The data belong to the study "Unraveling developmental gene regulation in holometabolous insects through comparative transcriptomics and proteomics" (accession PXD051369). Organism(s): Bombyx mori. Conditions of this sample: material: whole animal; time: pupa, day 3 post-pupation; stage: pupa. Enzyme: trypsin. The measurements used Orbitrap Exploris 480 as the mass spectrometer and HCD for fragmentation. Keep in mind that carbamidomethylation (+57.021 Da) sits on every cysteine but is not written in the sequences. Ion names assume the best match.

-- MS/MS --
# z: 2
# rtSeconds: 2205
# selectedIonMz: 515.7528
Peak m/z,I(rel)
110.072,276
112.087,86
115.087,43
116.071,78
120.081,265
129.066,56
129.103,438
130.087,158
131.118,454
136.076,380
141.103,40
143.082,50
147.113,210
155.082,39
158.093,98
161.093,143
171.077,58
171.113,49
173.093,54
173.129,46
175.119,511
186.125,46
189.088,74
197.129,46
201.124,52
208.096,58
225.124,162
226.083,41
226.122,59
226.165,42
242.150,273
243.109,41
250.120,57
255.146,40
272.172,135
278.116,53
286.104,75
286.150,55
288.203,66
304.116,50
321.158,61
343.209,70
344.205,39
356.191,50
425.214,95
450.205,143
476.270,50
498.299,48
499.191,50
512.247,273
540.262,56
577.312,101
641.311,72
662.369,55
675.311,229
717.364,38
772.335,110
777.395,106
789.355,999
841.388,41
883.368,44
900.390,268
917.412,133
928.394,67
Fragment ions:
mz,ion
175.119,y1 +R
425.214,y3 +SY
512.247,y4 +S
675.311,y5 +Y
789.355,y6 +N
917.412,y7 +Q
242.150,b2 +LQ
356.191,b3 +N
158.093,y1-NH3
321.158,y2-NH3
772.335,y6-NH3
900.390,y7-NH3
450.205,y7-H2O 2+
225.124,b2-NH3
243.109,int(QN)
250.120,int(NY-CO)
278.116,int(NY)
112.087,imm(R-NH3)
136.076,imm(Y)
Putative IDs:
1. LQNYSSYR	99%
Molecular formula: C45H67N13O15; Calculated monoisotopic mass: 1029.4880 Da; Mass error: +3.0 ppm; Cleavages seen: 6 of 7; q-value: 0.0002; Protein's organism: Bombyx mori; Neutral mass: 1029.491 Da; Residues whose order the peaks leave open: S6-Y7